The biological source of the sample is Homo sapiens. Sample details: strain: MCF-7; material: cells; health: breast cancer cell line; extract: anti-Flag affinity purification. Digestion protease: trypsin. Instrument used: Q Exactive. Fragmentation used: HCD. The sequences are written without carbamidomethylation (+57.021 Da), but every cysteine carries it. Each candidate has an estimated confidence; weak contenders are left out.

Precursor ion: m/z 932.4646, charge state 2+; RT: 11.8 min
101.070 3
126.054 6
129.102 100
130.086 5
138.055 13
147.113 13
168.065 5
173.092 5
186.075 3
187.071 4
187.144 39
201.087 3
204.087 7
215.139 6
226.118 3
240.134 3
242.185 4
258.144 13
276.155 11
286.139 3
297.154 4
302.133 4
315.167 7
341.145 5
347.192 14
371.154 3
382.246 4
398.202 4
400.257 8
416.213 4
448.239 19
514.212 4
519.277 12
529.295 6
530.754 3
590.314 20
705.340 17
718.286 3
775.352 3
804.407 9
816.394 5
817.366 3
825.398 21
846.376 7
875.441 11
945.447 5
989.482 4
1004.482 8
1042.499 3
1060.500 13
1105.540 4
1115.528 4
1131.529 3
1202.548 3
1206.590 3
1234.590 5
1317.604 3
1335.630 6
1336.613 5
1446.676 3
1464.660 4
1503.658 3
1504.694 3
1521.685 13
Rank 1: TLKGETT(fo)TEAVDAATAEK
Certainty: tentative
Runners-up: TLKGET(fo)TTEAVDAATAEK [tentative]
The peaks do not settle the modification site.
Protein's organism: Streptococcus sp.
Fragment ions (top candidate):
  129.102 y(1)-H2O
  130.086 y(1)-NH3
  147.113 y(1)
  173.092 AT internal
  187.071 GE internal
  187.144 a(2)
  201.087 EA internal
  215.139 b(2)
  242.185 LK internal
  258.144 y(2)-H2O
  276.155 y(2)
  286.139 AVD internal
  297.154 KGE-H2O internal
  302.133 TEA internal
  315.167 KGE internal
  347.192 y(3)
  382.246 b(4)-H2O
  400.257 b(4)
  416.213 KGET internal
  448.239 y(4)
  519.277 y(5)
  529.295 b(5)
  530.754 b(10)++
  590.314 y(6)
  705.340 y(7)
  804.407 y(8)
  816.394 y(16)-H2O++
  825.398 y(16)++
  875.441 y(9)
  989.482 b(9)
  1004.482 y(10)
  1042.499 b(10)-H2O
  1060.500 b(10)
  1105.540 y(11)
  1234.590 y(12)
  1317.604 y(13)-H2O
  1335.630 y(13)
  1446.676 y(14)-H2O
  1464.660 y(14)
  1503.658 y(15)-H2O
  1504.694 y(15)-NH3
  1521.685 y(15)